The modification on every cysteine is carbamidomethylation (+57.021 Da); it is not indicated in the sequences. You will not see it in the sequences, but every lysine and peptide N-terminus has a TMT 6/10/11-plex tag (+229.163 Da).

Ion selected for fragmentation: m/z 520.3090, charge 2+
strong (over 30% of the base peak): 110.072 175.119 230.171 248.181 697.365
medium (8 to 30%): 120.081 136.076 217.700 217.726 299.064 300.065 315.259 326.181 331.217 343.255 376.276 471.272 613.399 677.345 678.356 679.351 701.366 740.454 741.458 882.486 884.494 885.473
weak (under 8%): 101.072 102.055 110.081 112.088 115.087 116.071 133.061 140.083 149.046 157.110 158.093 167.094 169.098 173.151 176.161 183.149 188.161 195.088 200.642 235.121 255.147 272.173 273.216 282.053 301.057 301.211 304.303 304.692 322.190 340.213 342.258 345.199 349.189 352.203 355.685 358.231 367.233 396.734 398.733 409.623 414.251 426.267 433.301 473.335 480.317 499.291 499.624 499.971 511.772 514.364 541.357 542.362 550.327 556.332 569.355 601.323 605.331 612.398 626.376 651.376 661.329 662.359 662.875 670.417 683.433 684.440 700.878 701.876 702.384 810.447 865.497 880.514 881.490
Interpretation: LPEGAPAR
How sure: probable
Modifications: only the fixed ones; Share of listed intensity explained: 30%; Cleavages seen: 4 of 7; From protein: Kelch repeat and BTB domain containing 11 (Kbtbd11, D4A5J1); Protein positions: 349-356; Organism: Rattus norvegicus
Fragment ions: 175.119: y1 | 414.251: y4 | 471.272: y5 | 697.365: y7 | 349.189: y7 2+ | 343.255: b1 | 569.355: b3 | 626.376: b4 | 865.497: b7 | 157.110: y1-H2O | 158.093: y1-NH3 | 326.181: y3-NH3 | 679.351: y7-H2O | 315.259: a1 | 541.357: a3 | 102.055: imm(E) | 112.088: imm(R-NH3) | 230.171: cleaved tag

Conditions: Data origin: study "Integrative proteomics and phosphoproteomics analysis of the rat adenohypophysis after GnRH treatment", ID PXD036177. Taxon: Rattus norvegicus. Adenohypophysis lysed in 8 M urea, reduced, alkylated, trypsin digested, TMT labelled, high-pH reverse-phase fractionated, IMAC phosphopeptide enrichment; EASY-nLC 1200 nanoLC coupled to Q Exactive HF-X, DDA, MaxQuant. Experimental condition: material: adenohypophysis; multiplexed conditions: negative control and GnRH (gonadorelin) treated. Protease: trypsin. Fragmentation technique: HCD.